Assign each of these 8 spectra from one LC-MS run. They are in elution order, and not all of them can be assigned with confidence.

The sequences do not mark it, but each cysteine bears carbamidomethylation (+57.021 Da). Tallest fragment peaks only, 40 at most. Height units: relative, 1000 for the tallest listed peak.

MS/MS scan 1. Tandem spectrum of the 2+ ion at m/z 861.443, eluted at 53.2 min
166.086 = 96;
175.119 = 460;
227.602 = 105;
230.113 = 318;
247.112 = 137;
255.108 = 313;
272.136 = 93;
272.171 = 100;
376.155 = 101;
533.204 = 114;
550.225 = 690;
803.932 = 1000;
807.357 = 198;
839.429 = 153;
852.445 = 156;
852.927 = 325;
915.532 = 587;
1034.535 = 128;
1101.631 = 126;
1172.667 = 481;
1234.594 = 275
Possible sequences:
1. DRYDASVPTVVGTVSR (90%)
Explained peaks: 175.119 (y1), 255.108 (b2-NH3), 272.136 (b2), 533.204 (b4-NH3), 550.225 (b4), 803.932 (y15 2+), 807.357 (b7), 852.445 (parent-H2O 2+), 852.927 (parent-NH3 2+), 915.532 (y9), 1101.631 (y11), 1172.667 (y12)

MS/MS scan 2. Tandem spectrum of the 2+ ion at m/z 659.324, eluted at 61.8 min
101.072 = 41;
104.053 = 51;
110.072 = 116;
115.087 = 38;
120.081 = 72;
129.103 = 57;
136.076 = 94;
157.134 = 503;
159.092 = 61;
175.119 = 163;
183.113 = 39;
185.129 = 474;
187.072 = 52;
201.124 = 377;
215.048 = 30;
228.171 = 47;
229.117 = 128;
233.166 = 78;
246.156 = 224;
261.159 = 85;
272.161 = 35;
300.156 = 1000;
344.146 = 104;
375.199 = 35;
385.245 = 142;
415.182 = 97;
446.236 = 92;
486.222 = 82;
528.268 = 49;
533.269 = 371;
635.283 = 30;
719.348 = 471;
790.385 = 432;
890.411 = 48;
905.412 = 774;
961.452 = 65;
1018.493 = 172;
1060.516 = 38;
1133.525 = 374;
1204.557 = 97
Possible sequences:
1. LADIDAWSAEAR (99%)
Explained peaks: 157.134 (a2), 159.092 (imm W), 175.119 (y1), 185.129 (b2), 187.072 (internal AD), 201.124 (internal DI-CO), 229.117 (internal DI), 246.156 (y2), 272.161 (a3), 300.156 (b3), 344.146 (internal DID), 375.199 (y3), 415.182 (internal ADID), 446.236 (y4), 528.268 (b5), 533.269 (y5), 719.348 (y6), 790.385 (y7), 905.412 (y8), 1018.493 (y9), 1133.525 (y10), 1204.557 (y11)

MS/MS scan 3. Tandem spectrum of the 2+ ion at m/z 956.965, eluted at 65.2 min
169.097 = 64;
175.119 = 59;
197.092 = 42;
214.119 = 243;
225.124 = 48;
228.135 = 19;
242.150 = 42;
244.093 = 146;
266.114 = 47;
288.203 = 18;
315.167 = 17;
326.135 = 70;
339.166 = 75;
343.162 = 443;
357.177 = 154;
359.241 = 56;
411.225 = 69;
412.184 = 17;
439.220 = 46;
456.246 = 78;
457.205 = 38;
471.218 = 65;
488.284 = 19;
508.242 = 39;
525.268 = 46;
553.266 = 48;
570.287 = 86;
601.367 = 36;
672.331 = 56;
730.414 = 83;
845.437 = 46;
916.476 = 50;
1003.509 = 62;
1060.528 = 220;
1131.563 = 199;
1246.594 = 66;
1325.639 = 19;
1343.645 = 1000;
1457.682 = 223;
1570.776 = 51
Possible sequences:
1. VNELNPDAGSADELEAIR (99%)
Explained peaks: 175.119 (y1), 197.092 (b2-NH3), 214.119 (b2), 228.135 (internal LN), 244.093 (internal NE), 288.203 (y2), 315.167 (a3), 326.135 (b3-NH3), 339.166 (internal NEL-H2O), 343.162 (b3), 357.177 (internal NEL), 359.241 (y3), 439.220 (b4-NH3), 456.246 (b4), 471.218 (internal NELN), 488.284 (y4), 553.266 (b5-NH3), 570.287 (b5), 601.367 (y5), 672.331 (y13 2+), 730.414 (y6), 845.437 (y7), 916.476 (y8), 1003.509 (y9), 1060.528 (y10), 1131.563 (y11), 1246.594 (y12), 1325.639 (y13-H2O), 1343.645 (y13), 1457.682 (y14), 1570.776 (y15)

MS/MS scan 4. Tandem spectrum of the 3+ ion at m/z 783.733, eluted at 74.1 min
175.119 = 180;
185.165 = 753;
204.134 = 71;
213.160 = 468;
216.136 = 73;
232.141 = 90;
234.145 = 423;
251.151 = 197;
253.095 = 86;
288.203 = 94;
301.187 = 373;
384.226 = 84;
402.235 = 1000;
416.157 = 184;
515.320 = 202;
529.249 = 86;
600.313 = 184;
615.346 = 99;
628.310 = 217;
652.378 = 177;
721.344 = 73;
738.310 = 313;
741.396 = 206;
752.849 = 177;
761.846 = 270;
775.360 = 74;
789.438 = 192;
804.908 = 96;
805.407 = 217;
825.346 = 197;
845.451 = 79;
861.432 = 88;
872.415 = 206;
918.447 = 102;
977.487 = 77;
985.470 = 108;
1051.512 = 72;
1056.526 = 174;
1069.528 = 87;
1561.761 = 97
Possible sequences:
1. LVYDHIMGACSSLLHHLPASK (90%)
Explained peaks: 185.165 (a2), 213.160 (b2), 216.136 (y2-H2O), 234.145 (y2), 251.151 (internal HI), 253.095 (internal DH), 384.226 (y4-H2O), 402.235 (y4), 416.157 (internal YDH), 515.320 (y5), 600.313 (a5), 628.310 (b5), 652.378 (y6), 741.396 (b6), 789.438 (y7), 804.908 (y15 2+)

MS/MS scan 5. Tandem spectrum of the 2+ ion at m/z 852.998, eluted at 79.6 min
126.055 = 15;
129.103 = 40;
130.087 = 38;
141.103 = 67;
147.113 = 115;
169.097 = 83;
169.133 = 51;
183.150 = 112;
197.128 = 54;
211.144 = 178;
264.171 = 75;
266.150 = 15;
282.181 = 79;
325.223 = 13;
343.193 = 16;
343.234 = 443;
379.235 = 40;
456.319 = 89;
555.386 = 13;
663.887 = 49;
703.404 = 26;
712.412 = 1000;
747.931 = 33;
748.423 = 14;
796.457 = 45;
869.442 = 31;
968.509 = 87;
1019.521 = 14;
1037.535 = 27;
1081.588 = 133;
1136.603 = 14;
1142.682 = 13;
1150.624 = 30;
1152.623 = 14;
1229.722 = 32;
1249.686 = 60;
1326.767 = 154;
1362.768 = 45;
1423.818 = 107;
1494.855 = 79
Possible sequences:
1. LPAPPSGQTTSLVLPVK (99%)
Explained peaks: 129.103 (y1-H2O), 130.087 (y1-NH3), 141.103 (internal PA-CO), 147.113 (y1), 169.097 (internal PA), 169.133 (internal PV-CO), 183.150 (a2), 197.128 (internal PV), 211.144 (b2), 264.171 (b3-H2O), 266.150 (internal PAP), 282.181 (b3), 325.223 (y3-H2O), 343.234 (y3), 379.235 (b4), 456.319 (y4), 555.386 (y5), 663.887 (y13 2+), 703.404 (y14-H2O 2+), 712.412 (y14 2+), 747.931 (y15 2+), 796.457 (y16 2+), 1019.521 (b11-H2O), 1037.535 (b11), 1142.682 (y11), 1229.722 (y12), 1249.686 (b13), 1326.767 (y13), 1362.768 (b14), 1423.818 (y14), 1494.855 (y15)

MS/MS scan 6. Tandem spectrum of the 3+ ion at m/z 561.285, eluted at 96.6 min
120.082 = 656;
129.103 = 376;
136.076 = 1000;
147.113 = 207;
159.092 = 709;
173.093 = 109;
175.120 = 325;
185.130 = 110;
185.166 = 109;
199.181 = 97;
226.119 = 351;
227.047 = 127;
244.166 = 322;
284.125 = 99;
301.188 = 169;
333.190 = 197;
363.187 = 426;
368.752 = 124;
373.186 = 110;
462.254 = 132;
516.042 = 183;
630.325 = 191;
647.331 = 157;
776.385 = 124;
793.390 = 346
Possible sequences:
1. KSVWEYLENAVSEK (99%)
Explained peaks: 129.103 (y1-H2O), 136.076 (imm Y), 147.113 (y1), 159.092 (imm W), 173.093 (y3-H2O 2+), 363.187 (y3), 373.186 (internal SVW), 462.254 (y4), 630.325 (b5), 647.331 (y6), 776.385 (y7), 793.390 (b6)

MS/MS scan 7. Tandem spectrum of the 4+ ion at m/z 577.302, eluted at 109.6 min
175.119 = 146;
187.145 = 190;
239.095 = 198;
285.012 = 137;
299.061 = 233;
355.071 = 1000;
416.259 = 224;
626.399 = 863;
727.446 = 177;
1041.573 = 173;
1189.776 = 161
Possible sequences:
1. AGGNYGEIFAATIGEQTPIGLAR (60%)
Explained peaks: 175.119 (y1), 416.259 (y4), 626.399 (y6), 727.446 (y7), 1041.573 (y10)

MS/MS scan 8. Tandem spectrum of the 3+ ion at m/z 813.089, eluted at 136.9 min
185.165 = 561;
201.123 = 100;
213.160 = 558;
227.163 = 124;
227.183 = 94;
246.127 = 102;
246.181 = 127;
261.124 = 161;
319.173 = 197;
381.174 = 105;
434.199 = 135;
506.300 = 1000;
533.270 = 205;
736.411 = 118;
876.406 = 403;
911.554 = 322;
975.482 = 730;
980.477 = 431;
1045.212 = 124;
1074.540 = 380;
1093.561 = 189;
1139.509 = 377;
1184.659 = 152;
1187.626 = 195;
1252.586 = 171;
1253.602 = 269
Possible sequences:
1. LVLSGIGTGIMAACLDEVMPYVK (90%)
Explained peaks: 185.165 (a2), 201.123 (internal LS), 213.160 (b2), 246.181 (y2), 261.124 (internal PY), 319.173 (y5 2+), 506.300 (y4), 736.411 (y6), 911.554 (b10), 975.482 (y18-H2O 2+), 980.477 (y8), 1093.561 (y9), 1184.659 (b13), 1253.602 (y10)
Another precursor seems to contribute: APDPAVMLDGDGILVVDDLVDSGR [z=3] - 434.199 (y4), 533.270 (y5), 876.406 (y8), 1074.540 (y10), 1139.509 (b12), 1187.626 (y11), 1252.586 (b13)

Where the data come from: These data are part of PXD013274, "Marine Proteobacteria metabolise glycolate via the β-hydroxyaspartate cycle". The analysed material came from Paracoccus denitrificans PD1222. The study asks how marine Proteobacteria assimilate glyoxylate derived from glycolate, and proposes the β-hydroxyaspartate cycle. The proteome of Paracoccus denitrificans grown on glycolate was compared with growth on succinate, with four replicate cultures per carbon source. Sample conditions: strain: PD1222; material: cells; time: mid-exponential phase; extract: SDS lysate, tryptic peptides (SP3). Proteolytic enzyme: trypsin. Run on Q Exactive.